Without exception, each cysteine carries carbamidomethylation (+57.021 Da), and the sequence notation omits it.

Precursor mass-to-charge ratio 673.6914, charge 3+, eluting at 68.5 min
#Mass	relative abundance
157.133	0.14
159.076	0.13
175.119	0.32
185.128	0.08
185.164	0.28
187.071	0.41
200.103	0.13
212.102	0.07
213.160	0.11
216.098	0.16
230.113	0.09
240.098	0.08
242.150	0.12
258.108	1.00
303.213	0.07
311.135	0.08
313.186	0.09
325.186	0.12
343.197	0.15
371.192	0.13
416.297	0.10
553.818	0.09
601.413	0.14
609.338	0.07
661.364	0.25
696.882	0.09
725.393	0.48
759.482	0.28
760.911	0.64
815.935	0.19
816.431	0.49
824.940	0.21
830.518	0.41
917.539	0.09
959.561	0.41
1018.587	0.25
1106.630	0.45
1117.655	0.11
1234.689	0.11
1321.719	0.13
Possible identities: {"ADALQAGASQFEASAGKLKR": 0.99}
Monoisotopic mass: 2018.0545 Da; Matched intensity: 87%; Cleavages seen: 16 of 19; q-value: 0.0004; Source protein: Synaptobrevin (P47194); Observed mass: 2018.052 Da; Residues the ladder does not order: A1-D2, S14-A15, G16-K17
Peak assignments: [(157.13, "AL-CO internal"), (159.08, "a(2)"), (175.12, "y(1)"), (185.13, "AL internal"), (187.07, "b(2)"), (200.10, "QA internal"), (216.10, "SQ internal"), (230.11, "a(3)"), (240.10, "b(3)-H2O"), (242.15, "LQ internal"), (258.11, "b(3)"), (303.21, "y(2)"), (313.19, "ALQ internal"), (343.20, "a(4)"), (371.19, "b(4)"), (416.30, "y(3)"), (553.82, "y(10)(2+)"), (601.41, "y(5)"), (609.34, "y(11)-NH3(2+)"), (661.36, "y(12)(2+)"), (696.88, "y(13)(2+)"), (725.39, "y(14)(2+)"), (759.48, "y(7)"), (760.91, "y(15)(2+)"), (815.94, "y(16)-H2O(2+)"), (816.43, "y(16)-NH3(2+)"), (824.94, "y(16)(2+)"), (830.52, "y(8)"), (959.56, "y(9)"), (1106.63, "y(10)"), (1234.69, "y(11)"), (1321.72, "y(12)")]

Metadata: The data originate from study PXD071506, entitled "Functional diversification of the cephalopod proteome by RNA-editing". Species in the dataset: Homo sapiens and Doryteuthis pealeii. The study examines how extensive ADAR-mediated RNA editing (protein recoding) in the squid Doryteuthis pealeii reshapes the proteome, covering protein abundance, stability, subcellular localization, post-translational modifications and enzyme activity. It uses multi-protease abundance proteomics, phosphoproteomics and solvent-shift assays, with follow-up functional work on edited variants of the E3 ligase MARCHF5. The enzyme used for digestion was trypsin. Fragmentation was carried out by HCD, with Orbitrap Exploris 480 as the instrument.